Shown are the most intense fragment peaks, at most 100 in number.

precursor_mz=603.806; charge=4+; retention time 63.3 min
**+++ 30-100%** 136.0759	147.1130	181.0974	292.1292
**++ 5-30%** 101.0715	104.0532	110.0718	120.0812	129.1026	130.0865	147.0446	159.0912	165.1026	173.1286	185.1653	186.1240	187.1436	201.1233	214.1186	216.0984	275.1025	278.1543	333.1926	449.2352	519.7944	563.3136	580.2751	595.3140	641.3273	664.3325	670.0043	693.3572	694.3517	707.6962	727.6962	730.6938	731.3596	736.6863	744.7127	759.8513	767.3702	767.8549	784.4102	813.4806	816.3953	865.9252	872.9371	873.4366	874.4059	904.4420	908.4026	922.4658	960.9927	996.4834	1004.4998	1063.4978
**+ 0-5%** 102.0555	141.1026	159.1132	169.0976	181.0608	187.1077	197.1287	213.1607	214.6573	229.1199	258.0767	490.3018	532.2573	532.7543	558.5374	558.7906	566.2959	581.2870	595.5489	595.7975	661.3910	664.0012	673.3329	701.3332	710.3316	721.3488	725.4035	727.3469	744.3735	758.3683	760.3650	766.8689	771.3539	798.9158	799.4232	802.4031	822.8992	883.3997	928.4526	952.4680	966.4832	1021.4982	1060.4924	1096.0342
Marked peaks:
147.11 y1
278.15 y2
490.30 y4
519.79 y9²⁺
563.31 y10²⁺
904.44 y15²⁺
960.99 y16²⁺
1004.50 y17²⁺
670.00 y17³⁺
707.70 y18³⁺
292.13 b2
129.10 y1-H2O
130.09 y1-NH3
952.47 y16-NH3²⁺
275.10 b2-NH3
727.35 b12-H2O²⁺
101.07 Q immonium
102.06 E immonium
104.05 M immonium
110.07 H immonium
136.08 Y immonium
Top candidate: YQLSIH[Oxidation]EREDSPQSHVLVMK
Assignment confidence: 65%
Precursor neutral mass: 2411.195 Da

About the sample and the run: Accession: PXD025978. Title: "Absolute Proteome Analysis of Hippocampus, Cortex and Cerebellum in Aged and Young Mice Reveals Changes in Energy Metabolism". Sample source (organism): Mus musculus. Conditions of this sample: strain: C57BL/10J; extract: SDS lysate, MED FASP LysC and trypsin digest. For digestion, trypsin was used. Instrument: Q Exactive HF; fragmentation: HCD.